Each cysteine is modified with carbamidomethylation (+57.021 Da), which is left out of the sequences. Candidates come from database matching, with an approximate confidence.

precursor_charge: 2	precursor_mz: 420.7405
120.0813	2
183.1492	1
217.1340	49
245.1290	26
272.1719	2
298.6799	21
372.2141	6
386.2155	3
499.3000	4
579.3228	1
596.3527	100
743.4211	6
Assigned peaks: 272.1719 [y2 +PR]; 386.2155 [y3 +N]; 499.3000 [y4 +L]; 596.3527 [y5 +P]; 298.6799 [y5^2]; 743.4211 [y6 +F]; 372.2141 [y6^2]; 245.1290 [b2 +PF]; 579.3228 [y5-NH3]; 217.1340 [a2]; 120.0813 [F immonium]
Proposed peptide: PFPLNPR
Match confidence: 99%
Chemical formula: C40H61N11O9; Precursor mass error: +1.3 ppm; Intensity explained: 100%; Bond coverage: 5 of 6; Protein match: Pre-rRNA-processing protein TSR1 homolog (TSR1, Q2NL82); Residues: 308-314; Measured neutral mass: 839.466 Da

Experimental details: Source organism: Homo sapiens. The data were collected using HCD fragmentation.